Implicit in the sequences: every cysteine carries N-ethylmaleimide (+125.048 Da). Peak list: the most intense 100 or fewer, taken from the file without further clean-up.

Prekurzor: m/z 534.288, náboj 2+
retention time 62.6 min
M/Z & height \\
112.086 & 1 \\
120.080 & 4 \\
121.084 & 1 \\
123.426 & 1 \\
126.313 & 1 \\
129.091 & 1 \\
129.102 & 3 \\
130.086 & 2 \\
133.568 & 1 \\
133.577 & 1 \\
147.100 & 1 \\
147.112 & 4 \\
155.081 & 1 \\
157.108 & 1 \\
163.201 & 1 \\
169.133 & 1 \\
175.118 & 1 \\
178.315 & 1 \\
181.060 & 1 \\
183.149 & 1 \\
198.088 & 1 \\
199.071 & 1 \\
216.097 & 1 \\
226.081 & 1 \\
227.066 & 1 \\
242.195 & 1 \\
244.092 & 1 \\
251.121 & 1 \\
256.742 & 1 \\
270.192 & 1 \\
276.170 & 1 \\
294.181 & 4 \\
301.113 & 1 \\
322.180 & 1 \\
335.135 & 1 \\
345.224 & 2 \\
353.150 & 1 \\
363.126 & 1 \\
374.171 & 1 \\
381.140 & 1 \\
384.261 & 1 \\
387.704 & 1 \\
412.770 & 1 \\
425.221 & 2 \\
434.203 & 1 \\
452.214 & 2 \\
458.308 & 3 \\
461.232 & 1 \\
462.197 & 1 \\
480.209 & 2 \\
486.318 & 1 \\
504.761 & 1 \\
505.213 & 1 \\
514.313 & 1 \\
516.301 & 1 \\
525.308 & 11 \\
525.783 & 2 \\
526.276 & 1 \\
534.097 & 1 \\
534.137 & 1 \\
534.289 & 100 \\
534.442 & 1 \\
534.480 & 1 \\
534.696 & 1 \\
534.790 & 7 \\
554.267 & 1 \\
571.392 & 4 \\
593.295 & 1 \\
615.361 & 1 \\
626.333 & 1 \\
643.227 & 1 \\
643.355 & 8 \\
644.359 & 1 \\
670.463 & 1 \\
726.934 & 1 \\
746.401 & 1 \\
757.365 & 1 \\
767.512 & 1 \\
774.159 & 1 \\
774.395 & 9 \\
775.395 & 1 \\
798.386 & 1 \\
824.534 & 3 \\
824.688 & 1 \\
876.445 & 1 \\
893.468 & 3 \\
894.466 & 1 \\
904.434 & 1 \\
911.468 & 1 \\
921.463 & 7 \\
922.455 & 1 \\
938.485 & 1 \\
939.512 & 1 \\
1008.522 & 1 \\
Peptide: RLPFEMFK 99%
Modifications: none | Theoretical neutral mass: 1066.5634 Da | Share of listed intensity explained: 75% | Measured neutral mass: 1066.561 Da | Residues whose order the peaks leave open: P3-F4
What each peak is:
  147.112 y1
  294.181 y2
  425.221 y3
  554.267 y4
  798.386 y6
  911.468 y7
  270.192 b2
  514.313 b4
  643.355 b5
  322.180 b5 2+
  774.395 b6
  387.704 b6 2+
  921.463 b7
  461.232 b7 2+
  129.102 y1-H2O
  130.086 y1-NH3
  276.170 y2-H2O
  626.333 b5-NH3
  757.365 b6-NH3
  904.434 b7-NH3
  242.195 a2
  486.318 a4
  615.361 a5
  746.401 a6
  893.468 a7
  534.289 precursor 2+
  374.171 internal PFE
  505.213 internal PFEM
  112.086 imm(R-NH3)
  120.080 imm(F)
  121.084 imm(F) iso1
  644.359 b5 iso1
  775.395 b6 iso1
  894.466 a7 iso1
Probable co-eluting peptide: QDGPVLLGLR, 2+, precursor 534.31. Ions: y1 175.118, b2 244.092, b3 301.113, y3 345.224, y4 458.308, y5 571.392, y6 670.463, y7 767.512, y8 824.534

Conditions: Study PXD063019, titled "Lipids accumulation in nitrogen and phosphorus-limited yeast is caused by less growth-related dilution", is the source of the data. The study's record names Yarrowia lipolytica and Rhodotorula toruloides. The sample was digested using trypsin. Fragmentation | HCD.